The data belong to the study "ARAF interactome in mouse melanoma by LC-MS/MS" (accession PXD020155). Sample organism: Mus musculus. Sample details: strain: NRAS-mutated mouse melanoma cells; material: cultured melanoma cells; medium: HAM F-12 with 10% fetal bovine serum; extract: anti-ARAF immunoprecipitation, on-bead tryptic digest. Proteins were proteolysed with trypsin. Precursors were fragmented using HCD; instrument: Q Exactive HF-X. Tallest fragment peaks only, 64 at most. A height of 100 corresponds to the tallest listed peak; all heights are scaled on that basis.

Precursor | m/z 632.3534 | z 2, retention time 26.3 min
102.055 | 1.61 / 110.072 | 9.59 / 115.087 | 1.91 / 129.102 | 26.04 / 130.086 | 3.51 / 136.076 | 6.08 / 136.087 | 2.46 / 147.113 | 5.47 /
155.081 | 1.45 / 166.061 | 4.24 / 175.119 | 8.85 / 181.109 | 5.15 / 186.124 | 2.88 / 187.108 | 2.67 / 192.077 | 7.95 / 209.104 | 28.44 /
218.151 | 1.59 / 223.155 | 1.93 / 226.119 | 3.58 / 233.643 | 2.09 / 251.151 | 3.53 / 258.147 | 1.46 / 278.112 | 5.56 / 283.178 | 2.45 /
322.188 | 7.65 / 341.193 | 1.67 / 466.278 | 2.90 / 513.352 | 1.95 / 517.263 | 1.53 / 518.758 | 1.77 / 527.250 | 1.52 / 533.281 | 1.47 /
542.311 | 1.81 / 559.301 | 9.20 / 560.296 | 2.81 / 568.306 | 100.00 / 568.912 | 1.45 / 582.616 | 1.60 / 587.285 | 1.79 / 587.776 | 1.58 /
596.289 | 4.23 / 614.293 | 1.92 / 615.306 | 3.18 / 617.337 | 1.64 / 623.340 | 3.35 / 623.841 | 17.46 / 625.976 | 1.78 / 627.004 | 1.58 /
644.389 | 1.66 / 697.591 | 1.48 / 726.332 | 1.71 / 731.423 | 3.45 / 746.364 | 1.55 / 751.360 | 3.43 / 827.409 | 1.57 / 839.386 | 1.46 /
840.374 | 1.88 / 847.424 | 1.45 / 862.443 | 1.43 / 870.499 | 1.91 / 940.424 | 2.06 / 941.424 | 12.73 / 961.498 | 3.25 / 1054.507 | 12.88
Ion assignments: 147.113 = y1 +K | 513.352 = y4 +PIR | 644.389 = y5 +M | 731.423 = y6 +S | 278.112 = b2 +YN | 533.281 = b4 +VR | 751.360 = b6 +SM | 961.498 = b8 +PI | 559.301 = b9^2 +R | 129.102 = y1-18 | 130.086 = y1-17 | 870.499 = y7-17 | 542.311 = y9-17^2 | 623.340 = precursor-18^2 | 623.841 = precursor-17^2 | 136.076 = immonium Y
Suggested sequence: YNVRSMPIRK
Conf.: high
Other contenders: nothing close
Modifications: none | Molecular formula: C55H94N18O14S | Precursor mass error: +0.4 ppm | Matched intensity: 26% | Bond coverage: 6 of 9 | Neutral mass: 1262.692 Da | Residues whose order the peaks leave open: Y1-N2, V3-R4, P7-I8